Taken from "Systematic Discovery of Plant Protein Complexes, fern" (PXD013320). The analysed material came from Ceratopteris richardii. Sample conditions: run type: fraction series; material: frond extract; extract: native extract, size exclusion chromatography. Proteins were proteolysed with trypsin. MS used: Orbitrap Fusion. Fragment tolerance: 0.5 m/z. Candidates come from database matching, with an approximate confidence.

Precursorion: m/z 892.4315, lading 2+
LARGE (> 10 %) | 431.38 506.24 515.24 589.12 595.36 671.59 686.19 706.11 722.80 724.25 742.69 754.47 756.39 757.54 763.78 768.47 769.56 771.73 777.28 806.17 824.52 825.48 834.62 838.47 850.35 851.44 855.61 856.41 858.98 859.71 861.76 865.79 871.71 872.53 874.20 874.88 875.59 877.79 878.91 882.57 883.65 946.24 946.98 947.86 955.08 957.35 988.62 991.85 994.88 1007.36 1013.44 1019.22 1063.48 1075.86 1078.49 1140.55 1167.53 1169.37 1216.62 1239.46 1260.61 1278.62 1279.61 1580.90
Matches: {"AIM(ox)VDAGSSLM(ox)GIGTGSGK": "60%"}
Explained peaks:
m/z 506.24: y6+
m/z 1167.53: y13+
m/z 431.38: b4+
m/z 1278.62: b13+
m/z 1580.90: b17+
m/z 1260.61: b13-H2O+
m/z 1279.61: b13+ 13C